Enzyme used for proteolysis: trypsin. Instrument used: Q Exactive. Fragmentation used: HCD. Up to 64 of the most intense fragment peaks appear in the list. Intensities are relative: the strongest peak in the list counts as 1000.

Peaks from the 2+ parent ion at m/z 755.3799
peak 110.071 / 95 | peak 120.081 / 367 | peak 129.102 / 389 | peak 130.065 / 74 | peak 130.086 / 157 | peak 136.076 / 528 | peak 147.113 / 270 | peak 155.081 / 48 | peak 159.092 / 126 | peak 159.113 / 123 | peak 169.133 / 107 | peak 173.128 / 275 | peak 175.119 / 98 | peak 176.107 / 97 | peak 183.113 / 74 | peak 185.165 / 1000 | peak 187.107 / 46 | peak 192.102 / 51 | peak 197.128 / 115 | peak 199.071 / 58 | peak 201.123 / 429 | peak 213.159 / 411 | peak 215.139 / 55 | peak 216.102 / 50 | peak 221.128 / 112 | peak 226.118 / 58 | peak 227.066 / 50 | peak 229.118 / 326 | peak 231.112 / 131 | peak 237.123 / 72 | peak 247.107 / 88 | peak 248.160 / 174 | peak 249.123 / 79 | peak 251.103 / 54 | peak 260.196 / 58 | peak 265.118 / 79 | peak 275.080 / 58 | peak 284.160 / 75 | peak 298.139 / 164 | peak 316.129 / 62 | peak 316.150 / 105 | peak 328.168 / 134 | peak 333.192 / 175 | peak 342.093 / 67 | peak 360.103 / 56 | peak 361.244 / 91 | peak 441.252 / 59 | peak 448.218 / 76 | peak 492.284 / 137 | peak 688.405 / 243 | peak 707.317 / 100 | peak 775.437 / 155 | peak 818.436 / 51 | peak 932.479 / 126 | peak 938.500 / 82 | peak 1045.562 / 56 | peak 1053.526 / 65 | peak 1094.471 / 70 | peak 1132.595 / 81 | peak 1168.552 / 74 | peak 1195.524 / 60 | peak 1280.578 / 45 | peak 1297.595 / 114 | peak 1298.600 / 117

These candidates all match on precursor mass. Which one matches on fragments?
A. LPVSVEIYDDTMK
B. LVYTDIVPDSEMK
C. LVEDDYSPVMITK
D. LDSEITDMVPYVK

C

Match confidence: near certain
Annotation: 129.102 -> y1-H2O+, 130.086 -> y1-NH3+, 136.076 -> imm Y, 147.113 -> y1+, 185.165 -> a2+, 213.159 -> b2+, 248.160 -> y2+, 284.160 -> int SPV, 328.168 -> int PVM, 342.093 -> int EDD-H2O, 360.103 -> int EDD, 361.244 -> y3+, 441.252 -> int PVMI, 492.284 -> y4+, 688.405 -> y6+, 775.437 -> y7+, 938.500 -> y8+, 1053.526 -> y9+, 1168.552 -> y10+, 1280.578 -> y11-NH3+, 1297.595 -> y11+, 1298.600 -> y11+ iso1
Probable co-eluting peptide: VESVNC[Carbamidomethyl]IC[Carbamidomethyl]VDWK (2+), giving 229.118 -> b2+, 316.150 -> b3+, 333.192 -> y2+, 448.218 -> y3+, 707.317 -> y5+, 1094.471 -> y8+